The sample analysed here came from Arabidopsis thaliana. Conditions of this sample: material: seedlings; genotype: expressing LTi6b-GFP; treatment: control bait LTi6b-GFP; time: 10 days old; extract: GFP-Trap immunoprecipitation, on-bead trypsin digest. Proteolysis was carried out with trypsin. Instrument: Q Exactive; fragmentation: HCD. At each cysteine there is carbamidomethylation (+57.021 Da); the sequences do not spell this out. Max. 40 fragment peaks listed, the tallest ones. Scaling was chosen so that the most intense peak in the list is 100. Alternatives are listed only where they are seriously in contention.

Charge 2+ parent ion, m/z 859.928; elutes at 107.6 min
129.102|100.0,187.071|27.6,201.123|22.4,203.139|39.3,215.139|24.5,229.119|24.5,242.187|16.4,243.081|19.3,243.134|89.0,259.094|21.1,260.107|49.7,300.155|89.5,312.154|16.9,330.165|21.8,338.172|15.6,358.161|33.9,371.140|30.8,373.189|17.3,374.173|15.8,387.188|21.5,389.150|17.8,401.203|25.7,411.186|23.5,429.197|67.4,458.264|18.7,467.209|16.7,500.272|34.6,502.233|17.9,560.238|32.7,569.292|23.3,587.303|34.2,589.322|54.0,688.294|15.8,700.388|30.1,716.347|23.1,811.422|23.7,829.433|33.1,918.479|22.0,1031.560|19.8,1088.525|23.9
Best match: ADLEMQIESLKEELA (confidence 99%)
Molecular formula: C73H123N17O28S
Matched intensity: 53%
From protein: Keratin, type I cytoskeletal 14 (KRT14, P02533)
Taxon: Homo sapiens
Peptide ends: one end was not made by the enzyme
Identified fragments:
129.102|100.0 ?,187.071|27.6 b2+,201.123|22.4 ?,203.139|39.3 y2+,215.139|24.5 ?,229.119|24.5 ?,242.187|16.4 ?,243.081|19.3 ?,243.134|89.0 ?,259.094|21.1 ?,260.107|49.7 ?,300.155|89.5 b3+,312.154|16.9 IES-H2O internal,330.165|21.8 IES internal,338.172|15.6 ?,358.161|33.9 DLE internal,371.140|30.8 EMQ-H2O internal,373.189|17.3 MQI internal,374.173|15.8 LEM internal,387.188|21.5 KEE internal,389.150|17.8 EMQ internal,401.203|25.7 a4+,411.186|23.5 b4-H2O+,429.197|67.4 b4+,458.264|18.7 ESLK internal,467.209|16.7 ?,500.272|34.6 LKEE internal,502.233|17.9 LEMQ internal,560.238|32.7 b5+,569.292|23.3 ?,587.303|34.2 ?,589.322|54.0 y5+,688.294|15.8 b6+,700.388|30.1 ?,716.347|23.1 ?,811.422|23.7 ?,829.433|33.1 ?,918.479|22.0 y8+,1031.560|19.8 y9+,1088.525|23.9 ?